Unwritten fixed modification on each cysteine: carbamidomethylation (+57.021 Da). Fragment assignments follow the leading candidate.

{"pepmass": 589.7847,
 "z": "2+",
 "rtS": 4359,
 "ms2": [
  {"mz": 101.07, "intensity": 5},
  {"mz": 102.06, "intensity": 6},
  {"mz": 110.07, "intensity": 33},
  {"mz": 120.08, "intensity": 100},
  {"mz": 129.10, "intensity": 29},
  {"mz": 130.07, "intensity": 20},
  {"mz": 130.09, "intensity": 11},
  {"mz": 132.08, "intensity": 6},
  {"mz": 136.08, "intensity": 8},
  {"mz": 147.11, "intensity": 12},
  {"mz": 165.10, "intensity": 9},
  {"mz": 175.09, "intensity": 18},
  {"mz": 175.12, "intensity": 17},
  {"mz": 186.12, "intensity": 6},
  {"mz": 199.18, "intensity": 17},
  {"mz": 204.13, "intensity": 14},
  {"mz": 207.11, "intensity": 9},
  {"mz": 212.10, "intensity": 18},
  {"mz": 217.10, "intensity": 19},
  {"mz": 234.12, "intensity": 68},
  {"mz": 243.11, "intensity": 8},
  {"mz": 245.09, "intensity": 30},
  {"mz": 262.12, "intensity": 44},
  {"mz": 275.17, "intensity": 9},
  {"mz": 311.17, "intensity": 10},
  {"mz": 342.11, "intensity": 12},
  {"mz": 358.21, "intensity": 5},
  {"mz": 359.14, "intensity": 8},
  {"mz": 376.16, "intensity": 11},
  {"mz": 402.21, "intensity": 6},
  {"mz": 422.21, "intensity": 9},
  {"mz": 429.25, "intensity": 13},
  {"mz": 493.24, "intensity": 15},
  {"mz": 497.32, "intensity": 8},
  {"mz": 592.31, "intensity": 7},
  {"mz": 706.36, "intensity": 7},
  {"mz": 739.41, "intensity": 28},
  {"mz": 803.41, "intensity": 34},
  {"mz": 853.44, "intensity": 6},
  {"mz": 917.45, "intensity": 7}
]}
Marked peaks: 120.08 -> immonium F; 129.10 -> y1-H2O; 130.09 -> y1-NH3; 147.11 -> y1; 186.12 -> y2-H2O; 204.13 -> y2; 212.10 -> int. NP; 234.12 -> a2; 245.09 -> b2-NH3; 262.12 -> b2; 275.17 -> y3; 311.17 -> int. PNV; 358.21 -> y4-CH4SO; 359.14 -> b3-NH3; 376.16 -> b3; 402.21 -> y8++; 422.21 -> y4; 429.25 -> y5-CH4SO; 493.24 -> y5; 592.31 -> y6; 706.36 -> y7; 739.41 -> y8-CH4SO; 803.41 -> y8; 917.45 -> y9
Assignment: NFNPNVAM[Oxidation]AGK
Estimated probability: 99%
PTMs: oxidation on M8 | Chemical formula: C50H79N15O16S | Mass error: -0.1 ppm | Share of listed intensity explained: 71% | Bond coverage: 9 of 10 | From protein: 3-oxoacid CoA-transferase, A subunit (L490_3491, A0ABR4RJ28) | Protein positions: 174-184 | Observed mass: 1177.555 Da | Residues whose order the peaks leave open: N1-F2

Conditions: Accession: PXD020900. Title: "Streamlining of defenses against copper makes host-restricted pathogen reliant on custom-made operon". Organism: Bordetella bronchiseptica. Recorded for this sample: material: cells; medium: Stainer-Scholte medium. The peptides result from digestion with trypsin. Acquired on Q Exactive.